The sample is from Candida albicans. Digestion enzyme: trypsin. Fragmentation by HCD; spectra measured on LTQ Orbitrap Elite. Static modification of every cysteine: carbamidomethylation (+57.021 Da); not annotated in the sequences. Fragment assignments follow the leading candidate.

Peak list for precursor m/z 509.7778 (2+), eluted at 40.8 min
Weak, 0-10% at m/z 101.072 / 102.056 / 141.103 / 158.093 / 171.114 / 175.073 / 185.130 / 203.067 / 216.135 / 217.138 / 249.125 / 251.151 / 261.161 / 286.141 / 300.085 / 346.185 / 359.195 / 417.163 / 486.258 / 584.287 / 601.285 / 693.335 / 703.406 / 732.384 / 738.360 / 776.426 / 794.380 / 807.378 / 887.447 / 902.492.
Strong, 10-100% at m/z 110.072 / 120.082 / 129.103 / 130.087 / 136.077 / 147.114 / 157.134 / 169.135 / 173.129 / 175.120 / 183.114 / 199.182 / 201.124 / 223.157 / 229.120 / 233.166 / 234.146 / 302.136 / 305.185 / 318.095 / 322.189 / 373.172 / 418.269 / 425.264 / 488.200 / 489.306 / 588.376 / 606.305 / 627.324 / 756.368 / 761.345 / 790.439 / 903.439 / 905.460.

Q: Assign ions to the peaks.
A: y1-H2O at 129.103; y1-NH3 at 130.087; y1 at 147.114; a2 at 201.124; y2-H2O at 216.135; b2 at 229.120; y2 at 234.146; internal DVA at 286.141; internal DSD-H2O at 300.085; internal SDV at 302.136; y3 at 305.185; internal DSD at 318.095; internal SDVA at 373.172; internal DSDV at 417.163; y4 at 418.269; y5 at 489.306; y6 at 588.376; b6 at 601.285; y7 at 703.406; y8 at 790.439; y9-H2O at 887.447; y9 at 905.460

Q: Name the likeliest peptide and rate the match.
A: LDSDVAIASK
Confidence in the match: 99%
Likely co-fragmented peptide: HIDFAHNSPYGGGR (3+), giving y1 at 175.120; b2 at 251.151; y4 at 346.185; b5 at 584.287; y6 at 606.305; y7 at 693.335; y8 at 807.378